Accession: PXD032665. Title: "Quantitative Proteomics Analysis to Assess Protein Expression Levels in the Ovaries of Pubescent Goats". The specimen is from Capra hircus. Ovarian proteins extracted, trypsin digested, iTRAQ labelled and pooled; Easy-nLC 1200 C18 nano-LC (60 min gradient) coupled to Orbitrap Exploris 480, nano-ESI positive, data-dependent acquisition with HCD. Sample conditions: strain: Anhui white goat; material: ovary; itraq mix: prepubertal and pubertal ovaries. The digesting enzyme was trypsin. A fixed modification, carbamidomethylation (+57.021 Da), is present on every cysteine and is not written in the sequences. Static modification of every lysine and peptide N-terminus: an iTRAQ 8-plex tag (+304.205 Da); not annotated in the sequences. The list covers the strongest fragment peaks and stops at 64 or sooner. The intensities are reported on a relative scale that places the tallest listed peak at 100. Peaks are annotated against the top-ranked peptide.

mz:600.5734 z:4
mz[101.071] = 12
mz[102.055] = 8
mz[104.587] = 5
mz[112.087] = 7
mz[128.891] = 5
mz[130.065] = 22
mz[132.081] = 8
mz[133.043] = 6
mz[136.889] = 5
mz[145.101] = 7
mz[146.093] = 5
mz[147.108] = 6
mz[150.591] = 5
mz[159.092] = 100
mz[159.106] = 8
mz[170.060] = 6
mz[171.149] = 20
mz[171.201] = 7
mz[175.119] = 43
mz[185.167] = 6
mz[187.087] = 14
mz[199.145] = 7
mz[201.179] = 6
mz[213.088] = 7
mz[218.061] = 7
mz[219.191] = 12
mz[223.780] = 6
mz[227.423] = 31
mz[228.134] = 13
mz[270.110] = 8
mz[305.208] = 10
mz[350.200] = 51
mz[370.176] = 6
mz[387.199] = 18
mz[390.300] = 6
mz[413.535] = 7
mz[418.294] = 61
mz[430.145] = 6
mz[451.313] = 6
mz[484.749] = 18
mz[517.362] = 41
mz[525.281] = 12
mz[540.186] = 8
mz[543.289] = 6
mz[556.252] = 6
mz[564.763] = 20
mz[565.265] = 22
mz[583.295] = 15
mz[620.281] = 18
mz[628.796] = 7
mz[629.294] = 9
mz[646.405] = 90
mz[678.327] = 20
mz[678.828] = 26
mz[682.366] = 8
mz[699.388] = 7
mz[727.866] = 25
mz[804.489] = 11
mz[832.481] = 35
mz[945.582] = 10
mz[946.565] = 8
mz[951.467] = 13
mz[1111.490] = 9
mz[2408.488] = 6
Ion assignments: 175.119 y1 +R, 387.199 y3 +PD, 543.289 y4 +R, 699.388 y6 +VG, 350.200 y6^2+, 484.749 y9^2+ +GPD, 564.763 y10^2+ +C, 628.796 y11^2+ +Q, 678.327 y12^2+ +V, 727.866 y13^2+ +V, 418.294 b1 +L, 517.362 b2 +V, 646.405 b3 +E, 832.481 b4 +W, 945.582 b5 +I, 370.176 y3-NH3, 525.281 y4-H2O, 583.295 y5-NH3, 682.366 y6-NH3, 951.467 y9-NH3, 1111.490 y10-NH3, 556.252 y10-NH3^2+, 620.281 y11-NH3^2+, 390.300 a1, 804.489 a4, 171.149 VV-CO internal, 199.145 VV internal, 213.088 PD internal, 218.061 CG internal, 228.134 VQ internal, 270.110 GPD internal, 101.071 immonium Q, 102.055 immonium E, 112.087 immonium R-NH3, 133.043 immonium C(cam), 159.092 immonium W, 565.265 y10^2+ iso1, 629.294 y11^2+ iso1, 678.828 y12^2+ iso1
Possible peptides: {"LVEWIVVQCGPDVGRPDR": "99%"}
Monoisotopic mass: 2398.2734 Da
Bond coverage: 13 of 17
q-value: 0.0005
Neutral mass: 2398.264 Da
Residues the ladder does not order: G10-D12, V13-G14, P16-D17